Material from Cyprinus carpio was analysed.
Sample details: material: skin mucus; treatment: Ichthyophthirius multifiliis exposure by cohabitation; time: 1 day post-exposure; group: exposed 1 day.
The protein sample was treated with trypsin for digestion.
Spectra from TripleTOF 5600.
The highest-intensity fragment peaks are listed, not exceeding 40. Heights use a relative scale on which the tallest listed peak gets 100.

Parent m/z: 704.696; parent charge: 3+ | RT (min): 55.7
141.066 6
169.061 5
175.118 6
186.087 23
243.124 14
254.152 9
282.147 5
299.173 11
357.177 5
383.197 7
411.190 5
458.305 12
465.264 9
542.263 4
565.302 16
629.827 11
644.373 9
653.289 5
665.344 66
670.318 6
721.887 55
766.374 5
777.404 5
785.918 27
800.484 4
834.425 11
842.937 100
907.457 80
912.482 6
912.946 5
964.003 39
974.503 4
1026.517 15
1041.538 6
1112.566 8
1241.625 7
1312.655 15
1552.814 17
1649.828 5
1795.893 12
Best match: ANLENQIAEAEERGELAVR [99%]
Modifications: none; Matched intensity: 90%; Backbone bonds with an ion: 13 of 18; Neutral mass: 2111.066 Da
Annotated peaks:
| m/z | ion |
|---|---|
| 169.061 | b2-NH3 |
| 175.118 | y1 |
| 186.087 | b2 |
| 282.147 | b3-NH3 |
| 299.173 | b3 |
| 357.177 | internal-NLE |
| 411.190 | b4-NH3 |
| 458.305 | y4 |
| 465.264 | y8++ |
| 542.263 | b5 |
| 565.302 | y10++ |
| 629.827 | y11++ |
| 644.373 | y6 |
| 653.289 | b6-NH3 |
| 665.344 | y12++ |
| 670.318 | b6 |
| 721.887 | y13++ |
| 766.374 | b7-NH3 |
| 777.404 | y14-NH3++ |
| 785.918 | y14++ |
| 800.484 | y7 |
| 834.425 | y15-NH3++ |
| 842.937 | y15++ |
| 907.457 | y16++ |
| 912.482 | y8-NH3 |
| 964.003 | y17++ |
| 1041.538 | y9-NH3 |
| 1112.566 | y10-NH3 |
| 1241.625 | y11-NH3 |
| 1312.655 | y12-NH3 |
| 1552.814 | y14-H2O |
| 1795.893 | y16-H2O |